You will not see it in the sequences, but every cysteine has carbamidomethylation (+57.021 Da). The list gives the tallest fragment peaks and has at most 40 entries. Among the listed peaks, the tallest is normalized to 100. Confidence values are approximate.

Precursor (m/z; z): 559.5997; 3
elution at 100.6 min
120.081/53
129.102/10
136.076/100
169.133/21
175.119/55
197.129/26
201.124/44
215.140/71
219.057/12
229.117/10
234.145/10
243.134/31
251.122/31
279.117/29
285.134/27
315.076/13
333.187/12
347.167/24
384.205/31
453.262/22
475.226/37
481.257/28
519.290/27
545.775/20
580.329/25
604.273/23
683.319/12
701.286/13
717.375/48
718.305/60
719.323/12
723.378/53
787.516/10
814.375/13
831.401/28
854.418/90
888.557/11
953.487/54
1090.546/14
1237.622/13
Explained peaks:
- 136.076: imm(Y)
- 718.305: y6
- 175.119: y1
- 120.081: imm(F)
- 475.226: y4
- 251.122: a2
- 279.117: b2
- 831.401: y7
- 347.167: y3
- 604.273: y5
- 814.375: y7-NH3
- 701.286: y6-NH3
- 683.319: b5
Peptide candidates:
#1 MFLQYYLNEQGDR (prob. 99%)
PTMs: none; Monoisotopic mass: 1675.7664 Da; Share of listed intensity explained: 39%; Backbone bonds with an ion: 8 of 12; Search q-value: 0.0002; From protein: H/ACA ribonucleoprotein complex subunit 3 (Nop10, Q9CQS2); Location: 1-13; Order not shown by the fragments: M1-F2, L3-Y5, G11-D12
Looks chimeric with: IEPVFHVMGFSVTGR, 3+, precursor 559.30. Ions: b2 243.134, y3 333.187, y5 519.290, y7 723.378, y8 854.418, b8 953.487, y10 1090.546, y11 1237.622

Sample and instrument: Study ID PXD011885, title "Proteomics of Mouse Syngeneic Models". The sample analysed here came from Mus musculus. Recorded for this sample: strain: A20; tumor type: B cell lymphoma; extract: membrane-enriched fraction. The proteins were cleaved with trypsin. The instrument was Q Exactive, and the fragmentation method was HCD.